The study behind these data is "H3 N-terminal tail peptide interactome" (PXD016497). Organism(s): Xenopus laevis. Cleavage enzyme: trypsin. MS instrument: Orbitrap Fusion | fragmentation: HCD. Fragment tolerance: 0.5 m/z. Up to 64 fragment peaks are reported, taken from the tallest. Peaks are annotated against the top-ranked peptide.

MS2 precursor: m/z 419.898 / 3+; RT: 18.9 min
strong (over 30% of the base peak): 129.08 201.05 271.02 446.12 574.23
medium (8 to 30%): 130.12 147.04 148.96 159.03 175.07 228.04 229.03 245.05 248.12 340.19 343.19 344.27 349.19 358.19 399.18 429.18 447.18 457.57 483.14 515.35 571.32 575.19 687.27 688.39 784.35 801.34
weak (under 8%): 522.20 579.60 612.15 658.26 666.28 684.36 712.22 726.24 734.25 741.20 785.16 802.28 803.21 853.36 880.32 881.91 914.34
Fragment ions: 175.07 y1+ +R, 349.19 y3+ +SS, 446.12 y4+ +P, 574.23 y5+ +K, 687.27 y6+ +L, 344.27 y6++, 801.34 y7+ +N, 914.34 y8+ +L, 457.57 y8++, 515.35 y9++ +D, 579.60 y10++ +E, 684.36 b6+, 245.05 y2-NH3+, 666.28 b6-H2O+, 201.05 a2+, 429.18 y4-NH3+ or a4+, 784.35 y7-NH3+ or a7+, 447.18 y4+ M+1, 575.19 y5+ M+1, 688.39 y6+ M+1, 802.28 y7+ M+1
Proposed sequence: VEDLNLKPSSR, 0.99
Monoisotopic mass: 1256.6725 Da
Bond coverage: 9 of 10
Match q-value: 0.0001
Precursor neutral mass: 1256.672 Da
Order not fixed by the main ion series: none